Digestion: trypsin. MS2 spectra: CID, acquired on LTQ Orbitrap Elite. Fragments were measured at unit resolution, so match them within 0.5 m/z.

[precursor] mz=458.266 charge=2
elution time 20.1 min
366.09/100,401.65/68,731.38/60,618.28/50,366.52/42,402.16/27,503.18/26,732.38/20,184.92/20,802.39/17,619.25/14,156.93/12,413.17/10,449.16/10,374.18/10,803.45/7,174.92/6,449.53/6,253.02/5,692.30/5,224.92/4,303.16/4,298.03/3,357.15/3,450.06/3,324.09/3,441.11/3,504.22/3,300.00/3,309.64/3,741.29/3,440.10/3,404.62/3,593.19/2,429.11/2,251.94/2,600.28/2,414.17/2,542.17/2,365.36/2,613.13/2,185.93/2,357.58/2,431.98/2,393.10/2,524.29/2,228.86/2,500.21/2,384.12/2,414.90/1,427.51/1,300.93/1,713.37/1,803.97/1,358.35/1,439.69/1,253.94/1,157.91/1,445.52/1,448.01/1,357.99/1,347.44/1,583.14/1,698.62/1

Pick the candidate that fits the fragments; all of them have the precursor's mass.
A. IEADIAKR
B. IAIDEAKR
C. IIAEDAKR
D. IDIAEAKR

B, that is, IAIDEAKR.

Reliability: high, 99%
Labelled peaks:
156.93 a2+ or y1-H2O+
174.92 y1+
184.92 b2+
298.03 b3+
303.16 y2+
309.64 y5++
366.09 y6++
374.18 y3+
401.65 y7++
413.17 b4+
414.17 b4+ iso1
449.16 precursor-H2O++
503.18 y4+
504.22 y4+ iso1
600.28 y5-H2O+
618.28 y5+
619.25 y5+ iso1
731.38 y6+
732.38 y6+ iso1
741.29 b7+
802.39 y7+
803.45 y7+ iso1